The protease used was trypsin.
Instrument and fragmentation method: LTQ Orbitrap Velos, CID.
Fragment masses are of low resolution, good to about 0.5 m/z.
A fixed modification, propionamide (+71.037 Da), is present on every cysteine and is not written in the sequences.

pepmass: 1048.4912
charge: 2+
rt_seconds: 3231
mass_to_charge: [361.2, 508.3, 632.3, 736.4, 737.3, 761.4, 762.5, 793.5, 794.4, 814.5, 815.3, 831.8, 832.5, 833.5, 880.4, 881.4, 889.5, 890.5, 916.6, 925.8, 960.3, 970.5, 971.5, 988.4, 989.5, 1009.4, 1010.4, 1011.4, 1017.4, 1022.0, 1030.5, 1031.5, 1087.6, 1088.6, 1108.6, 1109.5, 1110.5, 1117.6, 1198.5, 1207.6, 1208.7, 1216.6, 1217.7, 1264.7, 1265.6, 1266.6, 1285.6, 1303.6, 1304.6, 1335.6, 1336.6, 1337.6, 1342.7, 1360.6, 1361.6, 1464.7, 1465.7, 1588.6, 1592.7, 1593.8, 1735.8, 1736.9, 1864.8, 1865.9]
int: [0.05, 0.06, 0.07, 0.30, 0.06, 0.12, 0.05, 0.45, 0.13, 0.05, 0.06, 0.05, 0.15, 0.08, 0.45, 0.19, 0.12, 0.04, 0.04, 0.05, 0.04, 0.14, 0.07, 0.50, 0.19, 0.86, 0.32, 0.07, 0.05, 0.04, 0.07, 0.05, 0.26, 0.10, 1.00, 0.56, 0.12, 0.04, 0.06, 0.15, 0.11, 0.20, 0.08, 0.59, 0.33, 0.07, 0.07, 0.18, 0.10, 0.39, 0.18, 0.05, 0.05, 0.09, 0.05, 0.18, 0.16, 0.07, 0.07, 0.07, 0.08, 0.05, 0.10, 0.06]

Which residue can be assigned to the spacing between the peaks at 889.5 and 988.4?
Observed difference: 98.9. Matching residue: valine (V). Residue mass: 99.1.

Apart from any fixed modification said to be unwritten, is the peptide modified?
No, nothing to report.

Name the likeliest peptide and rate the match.
FVADAQEAGVVESGPMFEGR [0.99]

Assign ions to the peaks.
361.2 → y3
508.3 → y4
736.4 → y6
793.5 → y7
880.4 → y8
1009.4 → y9
1108.6 → y10
1207.6 → y11
1264.7 → y12
1335.6 → y13
1464.7 → y14
1592.7 → y15
632.3 → b6
761.4 → b7
889.5 → b9
988.4 → b10
1087.6 → b11
1216.6 → b12
1303.6 → b13
1360.6 → b14
1588.6 → b16
1735.8 → b17
1864.8 → b18
916.6 → y18-H2O 2+
814.5 → b8-H2O
815.3 → b8-NH3
970.5 → b10-H2O
1198.5 → b12-H2O
1285.6 → b13-H2O
1342.7 → b14-H2O
832.5 → b8 or y16 2+
737.3 → y6 iso1
762.5 → b7 iso1
794.4 → y7 iso1
881.4 → y8 iso1
890.5 → b9 iso1
989.5 → b10 iso1
1010.4 → y9 iso1
1088.6 → b11 iso1
1109.5 → y10 iso1
1208.7 → y11 iso1
1217.7 → b12 iso1
1265.6 → y12 iso1
1304.6 → b13 iso1
1336.6 → y13 iso1
1361.6 → b14 iso1
1465.7 → y14 iso1
1593.8 → y15 iso1
1736.9 → b17 iso1
1865.9 → b18 iso1